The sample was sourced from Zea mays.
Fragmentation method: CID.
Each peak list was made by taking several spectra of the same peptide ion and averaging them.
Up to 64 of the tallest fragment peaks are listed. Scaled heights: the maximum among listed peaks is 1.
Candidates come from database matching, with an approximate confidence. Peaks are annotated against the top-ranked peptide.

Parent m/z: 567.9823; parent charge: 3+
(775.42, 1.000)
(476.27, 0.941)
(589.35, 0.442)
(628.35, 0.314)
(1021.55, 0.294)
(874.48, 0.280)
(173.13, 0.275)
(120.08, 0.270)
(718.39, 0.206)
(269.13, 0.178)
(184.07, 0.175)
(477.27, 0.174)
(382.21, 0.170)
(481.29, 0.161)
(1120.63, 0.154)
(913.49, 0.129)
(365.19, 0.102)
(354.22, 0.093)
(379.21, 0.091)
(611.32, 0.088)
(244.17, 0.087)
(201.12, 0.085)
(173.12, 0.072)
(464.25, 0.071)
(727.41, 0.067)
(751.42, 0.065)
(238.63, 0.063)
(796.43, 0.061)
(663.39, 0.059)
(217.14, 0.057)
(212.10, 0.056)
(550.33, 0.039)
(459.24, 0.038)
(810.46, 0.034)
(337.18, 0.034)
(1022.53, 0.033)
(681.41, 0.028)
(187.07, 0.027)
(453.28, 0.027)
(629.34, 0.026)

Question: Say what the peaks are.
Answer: y3 +FGR (379.21), y4 +P (476.27), y4++ (238.63), y5 +L (589.35), y6 +E (718.39), y7 +G (775.42), y8 +V (874.48), y9 +F (1021.55), y10 +V (1120.63), y14++ (751.42), b2 +TV (201.12), b7 (681.41), y4-NH3 (459.24), b7-H2O (663.39), b8-H2O (810.46), a2 (173.13), int. GE (187.07), int. PN (212.10), int. PNG (269.13), int. PNGL (382.21), int. PNGLVF (628.35), imm F (120.08), int. PNGLVF isotope (629.34)

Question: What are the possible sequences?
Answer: TVPNGLVFVGELPFGR
Estimated probability: 99%

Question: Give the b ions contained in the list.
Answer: b2 and b7.

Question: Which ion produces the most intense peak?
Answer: The peak at m/z 775.42 is the ion y7, which here means the last 7 residues (GELPFGR), charge 1+.

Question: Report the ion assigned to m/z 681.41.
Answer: m/z 681.41 represents b7, namely the first 7 residues (TVPNGLV), charge 1+.

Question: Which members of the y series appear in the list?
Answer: y3, y4, y5, y6, y7, y8, y9, y10 and y14.